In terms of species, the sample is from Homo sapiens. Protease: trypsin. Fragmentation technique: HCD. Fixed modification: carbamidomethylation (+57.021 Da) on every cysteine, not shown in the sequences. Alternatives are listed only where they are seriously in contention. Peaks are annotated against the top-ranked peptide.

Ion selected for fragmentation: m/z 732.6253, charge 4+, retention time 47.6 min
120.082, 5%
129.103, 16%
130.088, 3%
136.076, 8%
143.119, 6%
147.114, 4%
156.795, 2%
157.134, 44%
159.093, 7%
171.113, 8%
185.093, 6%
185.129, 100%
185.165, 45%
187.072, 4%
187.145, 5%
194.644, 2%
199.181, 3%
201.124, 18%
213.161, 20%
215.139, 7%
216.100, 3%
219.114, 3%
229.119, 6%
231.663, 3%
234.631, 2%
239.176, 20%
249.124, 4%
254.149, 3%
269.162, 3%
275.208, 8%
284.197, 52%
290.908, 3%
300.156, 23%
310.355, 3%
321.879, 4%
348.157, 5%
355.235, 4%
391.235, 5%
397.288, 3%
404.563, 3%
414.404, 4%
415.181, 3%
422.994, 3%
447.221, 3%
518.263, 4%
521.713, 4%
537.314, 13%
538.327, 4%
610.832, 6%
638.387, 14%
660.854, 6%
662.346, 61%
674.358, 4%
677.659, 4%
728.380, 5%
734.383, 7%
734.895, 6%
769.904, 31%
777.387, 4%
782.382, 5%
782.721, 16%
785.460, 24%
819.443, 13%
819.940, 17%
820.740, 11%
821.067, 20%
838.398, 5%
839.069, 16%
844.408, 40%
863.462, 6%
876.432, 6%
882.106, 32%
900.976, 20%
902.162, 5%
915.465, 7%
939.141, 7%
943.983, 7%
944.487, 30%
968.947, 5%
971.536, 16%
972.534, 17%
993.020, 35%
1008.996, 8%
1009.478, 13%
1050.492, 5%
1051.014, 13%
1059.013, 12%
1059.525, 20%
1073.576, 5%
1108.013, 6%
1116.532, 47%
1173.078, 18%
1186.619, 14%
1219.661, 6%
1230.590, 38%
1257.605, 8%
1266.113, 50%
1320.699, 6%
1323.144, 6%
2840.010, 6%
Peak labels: 147.114 (y1 +K) | 275.208 (y2 +K) | 638.387 (y5 +SYL) | 785.460 (y6 +F) | 971.536 (y7 +W) | 1186.619 (y9 +NT) | 943.983 (y15²⁺) | 1059.013 (y17²⁺ +TE) | 1116.532 (y18²⁺ +D) | 1173.078 (y19²⁺ +L) | 782.382 (y19³⁺) | 1230.590 (y20²⁺ +D) | 820.740 (y20³⁺) | 1266.113 (y21²⁺ +A) | 844.408 (y21³⁺) | 882.106 (y22³⁺ +I) | 185.129 (b2 +IA) | 284.197 (b3 +V) | 397.288 (b4 +I) | 129.103 (y1-H2O) | 130.088 (y1-NH3) | 1050.492 (y17-NH3²⁺) | 1108.013 (y18-NH3²⁺) | 1257.605 (y21-NH3²⁺) | 157.134 (a2) | 728.380 (parent-NH3⁴⁺) | 143.119 (int AV-CO) | 171.113 (int AV) | 185.165 (int VI-CO) | 187.072 (int AD) | 201.124 (int DL-CO) | 213.161 (int VI) | 216.100 (int NT) | 229.119 (int DL) | 300.156 (int IAD) | 355.235 (int AVIA) | 415.181 (int ADLD) | 120.082 (immonium F) | 136.076 (immonium Y) | 159.093 (immonium W) | 972.534 (y7 M+1)
Best hit: IAVIADLDTESRAQEENTWFSYLKK - 99%
Modified residues: none
Elemental formula: C131H203N33O43
Theoretical neutral mass: 2926.4713 Da
Explained intensity: 59%
Bond coverage: 14 of 24
Protein: Soluble calcium-activated nucleotidase 1 (CANT1, Q8WVQ1)
Organism: Homo sapiens
Neutral mass: 2926.472 Da